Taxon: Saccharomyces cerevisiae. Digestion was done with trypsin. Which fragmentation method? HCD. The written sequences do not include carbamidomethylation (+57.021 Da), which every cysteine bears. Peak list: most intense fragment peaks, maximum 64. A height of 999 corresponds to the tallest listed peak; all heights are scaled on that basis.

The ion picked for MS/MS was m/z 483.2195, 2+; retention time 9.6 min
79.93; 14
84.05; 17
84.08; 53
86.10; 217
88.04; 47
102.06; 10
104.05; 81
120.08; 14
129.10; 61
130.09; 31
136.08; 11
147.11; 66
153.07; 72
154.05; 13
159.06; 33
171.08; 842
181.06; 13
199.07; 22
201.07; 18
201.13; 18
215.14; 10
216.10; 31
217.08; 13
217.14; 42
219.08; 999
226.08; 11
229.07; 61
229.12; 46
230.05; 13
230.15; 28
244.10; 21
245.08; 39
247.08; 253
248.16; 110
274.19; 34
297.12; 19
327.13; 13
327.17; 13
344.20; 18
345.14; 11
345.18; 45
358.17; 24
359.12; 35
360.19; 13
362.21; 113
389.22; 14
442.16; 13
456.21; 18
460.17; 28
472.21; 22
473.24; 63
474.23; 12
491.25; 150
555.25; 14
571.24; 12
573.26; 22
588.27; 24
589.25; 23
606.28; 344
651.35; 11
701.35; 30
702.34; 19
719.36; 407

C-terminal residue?
It is lysine (K).

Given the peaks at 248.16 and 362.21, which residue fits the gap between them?
The gap amounts to 114.05; the matching residue is asparagine (N) at residue mass 114.04.

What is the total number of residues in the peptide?
8 residues long.

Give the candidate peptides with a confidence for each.
  DMLDENTK (confident, 99%)

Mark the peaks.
{"84.05": "E-H2O immonium", "84.08": "K-NH3 immonium", "86.10": "L/I immonium", "88.04": "a1", "102.06": "E immonium", "104.05": "M immonium", "129.10": "y1-H2O", "130.09": "y1-NH3", "147.11": "y1", "201.13": "internal-LD-CO", "216.10": "internal-NT", "217.08": "internal-DE-CO", "219.08": "a2", "226.08": "internal-EN-H2O", "229.07": "b2-H2O", "229.12": "internal-LD", "230.15": "y2-H2O", "244.10": "internal-EN", "245.08": "internal-DE", "247.08": "b2", "248.16": "y2", "327.13": "internal-ENT-H2O", "344.20": "y3-H2O", "345.14": "internal-ENT", "345.18": "y3-NH3", "358.17": "internal-LDE", "359.12": "internal-DEN", "360.19": "y6++", "362.21": "y3", "460.17": "internal-DENT", "472.21": "internal-LDEN", "473.24": "y4-H2O", "474.23": "y4-NH3", "491.25": "y4", "588.27": "y5-H2O", "589.25": "y5-NH3", "606.28": "y5", "701.35": "y6-H2O", "702.34": "y6-NH3", "719.36": "y6"}

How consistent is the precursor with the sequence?
The calculated m/z equals 483.2159; accordingly, the error equals +7.5 ppm.

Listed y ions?
y1, y2, y3, y4, y5 and y6.